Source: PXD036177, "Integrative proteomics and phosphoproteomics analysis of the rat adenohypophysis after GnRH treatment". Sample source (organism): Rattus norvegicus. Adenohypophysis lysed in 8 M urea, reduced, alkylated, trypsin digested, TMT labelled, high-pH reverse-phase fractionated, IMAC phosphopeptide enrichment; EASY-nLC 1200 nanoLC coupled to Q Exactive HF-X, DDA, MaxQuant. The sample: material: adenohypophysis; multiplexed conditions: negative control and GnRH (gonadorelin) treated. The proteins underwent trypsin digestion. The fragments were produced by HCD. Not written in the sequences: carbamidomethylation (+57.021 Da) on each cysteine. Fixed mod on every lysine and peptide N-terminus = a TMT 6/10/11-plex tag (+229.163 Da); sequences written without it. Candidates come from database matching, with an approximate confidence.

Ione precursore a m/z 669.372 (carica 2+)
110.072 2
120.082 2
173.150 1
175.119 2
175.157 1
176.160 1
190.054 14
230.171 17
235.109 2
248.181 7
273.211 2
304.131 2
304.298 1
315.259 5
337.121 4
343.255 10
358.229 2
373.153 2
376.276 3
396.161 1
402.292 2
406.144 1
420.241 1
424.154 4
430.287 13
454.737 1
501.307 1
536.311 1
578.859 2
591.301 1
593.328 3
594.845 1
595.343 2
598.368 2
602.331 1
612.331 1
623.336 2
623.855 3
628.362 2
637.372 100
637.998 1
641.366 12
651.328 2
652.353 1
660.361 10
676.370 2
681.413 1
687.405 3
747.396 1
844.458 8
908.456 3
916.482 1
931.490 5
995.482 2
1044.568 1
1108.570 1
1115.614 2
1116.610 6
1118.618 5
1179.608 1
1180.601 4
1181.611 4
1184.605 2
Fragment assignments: 637.372 -> precursor-CH4SO++, 230.171 -> whole tag, 430.287 -> b2, 660.361 -> precursor-H2O++, 343.255 -> b1, 844.458 -> y6-CH4SO, 931.490 -> y7-CH4SO, 315.259 -> a1, 376.276 -> y1, 908.456 -> y6, 593.328 -> y3, 995.482 -> y7, 402.292 -> a2, 676.370 -> y4-CH4SO, 536.311 -> y2, 681.413 -> b5-CH4SO
Top hit: LSPAM[+15.9949]GCK
Match probability: 0.99
Molecular formula: C51[13C]8H102N12[15N]2O16S2
Calculated monoisotopic mass: 1336.7249 Da
Bonds covered: 5 of 7
Measured neutral mass: 1336.729 Da
Residues whose order the peaks leave open: P3-M5